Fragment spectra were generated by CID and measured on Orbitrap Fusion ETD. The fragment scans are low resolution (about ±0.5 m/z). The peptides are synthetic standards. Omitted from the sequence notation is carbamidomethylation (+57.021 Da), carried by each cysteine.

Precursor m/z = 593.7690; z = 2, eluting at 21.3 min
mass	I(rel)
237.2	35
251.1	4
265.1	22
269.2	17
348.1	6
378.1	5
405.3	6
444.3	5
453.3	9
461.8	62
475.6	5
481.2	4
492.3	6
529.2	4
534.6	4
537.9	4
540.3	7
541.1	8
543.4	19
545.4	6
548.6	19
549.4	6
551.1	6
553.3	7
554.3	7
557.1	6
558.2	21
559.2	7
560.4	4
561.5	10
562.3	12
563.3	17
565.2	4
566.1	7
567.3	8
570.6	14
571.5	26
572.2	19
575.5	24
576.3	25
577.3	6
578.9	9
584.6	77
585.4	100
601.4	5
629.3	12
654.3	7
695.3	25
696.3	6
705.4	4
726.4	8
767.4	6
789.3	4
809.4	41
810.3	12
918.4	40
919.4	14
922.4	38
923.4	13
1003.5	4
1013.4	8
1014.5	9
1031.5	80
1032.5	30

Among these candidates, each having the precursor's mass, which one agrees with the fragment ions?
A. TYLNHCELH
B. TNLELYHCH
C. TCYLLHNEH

A, peptide TYLNHCELH. b and y ions that find a matching peak: 16 for A, 4 for B and 3 for C.

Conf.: high
Assignments: 269.2 (y2); 558.2 (y4); 695.3 (y5); 809.4 (y6); 405.3 (y6^2); 922.4 (y7); 461.8 (y7^2); 543.4 (y8^2); 265.1 (b2); 378.1 (b3); 492.3 (b4); 629.3 (b5); 789.3 (b6); 918.4 (b7); 1031.5 (b8); 251.1 (y2-H2O); 540.3 (y4-H2O); 1013.4 (b8-H2O); 1014.5 (b8-NH3); 237.2 (a2); 601.4 (a5); 1003.5 (a8); 584.6 (parent-H2O^2); 559.2 (y4 13C); 696.3 (y5 13C); 810.3 (y6 13C); 919.4 (b7 13C); 923.4 (y7 13C); 1032.5 (b8 13C)